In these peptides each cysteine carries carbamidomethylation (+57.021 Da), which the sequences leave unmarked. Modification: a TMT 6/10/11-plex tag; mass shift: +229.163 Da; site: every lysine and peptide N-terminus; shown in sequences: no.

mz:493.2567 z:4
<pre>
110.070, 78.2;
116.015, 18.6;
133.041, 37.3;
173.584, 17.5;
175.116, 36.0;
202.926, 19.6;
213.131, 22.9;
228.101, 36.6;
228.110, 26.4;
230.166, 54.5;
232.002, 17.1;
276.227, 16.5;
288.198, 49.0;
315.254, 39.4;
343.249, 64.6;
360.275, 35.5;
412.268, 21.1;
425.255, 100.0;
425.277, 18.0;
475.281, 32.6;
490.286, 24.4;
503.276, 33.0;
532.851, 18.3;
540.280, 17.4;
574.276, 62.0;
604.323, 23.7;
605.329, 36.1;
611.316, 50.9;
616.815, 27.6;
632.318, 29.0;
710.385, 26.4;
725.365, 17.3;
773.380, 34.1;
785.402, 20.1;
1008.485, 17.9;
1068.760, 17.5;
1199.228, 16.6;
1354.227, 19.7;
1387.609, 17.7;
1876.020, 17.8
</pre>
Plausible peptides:
#1 LCEETERIVAN(+0.98)HIR	near certain
Monoisotopic mass: 1969.0254 Da; Precursor mass error: -14.0 ppm; Share of listed intensity explained: 68%; Bonds covered: 12 of 13; Protein match: Dynamin-3 (Dnm3, Q8BZ98); Residues: 452-465; Taxon: Mus musculus; Precursor neutral mass: 1968.998 Da; Order not fixed by the main ion series: T5-E6
Peak identities:
mz,ion
175.116,y(1)
288.198,y(2)
425.255,y(3)
213.131,y(3)^2
540.280,y(4)
611.316,y(5)
710.385,y(6)
490.286,y(8)^2
605.329,y(10)^2
343.249,b(1)
503.276,b(2)
632.318,b(3)
574.276,b(7)^2
773.380,b(11)^2
725.365,y(12)-H2O^2
315.254,a(1)
475.281,a(2)
604.323,a(3)
110.070,imm. H
133.041,imm. C(cam)
230.166,whole tag

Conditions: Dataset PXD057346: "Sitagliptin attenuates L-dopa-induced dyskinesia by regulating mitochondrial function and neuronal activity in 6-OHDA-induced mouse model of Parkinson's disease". The sample was sourced from Mus musculus. The sample: run type: fraction series; material: striatum; mixed conditions: vehicle + L-dopa and sitagliptin + L-dopa; fraction: fraction 11. enzyme=trypsin. Run on Orbitrap Exploris 240, fragmented with HCD.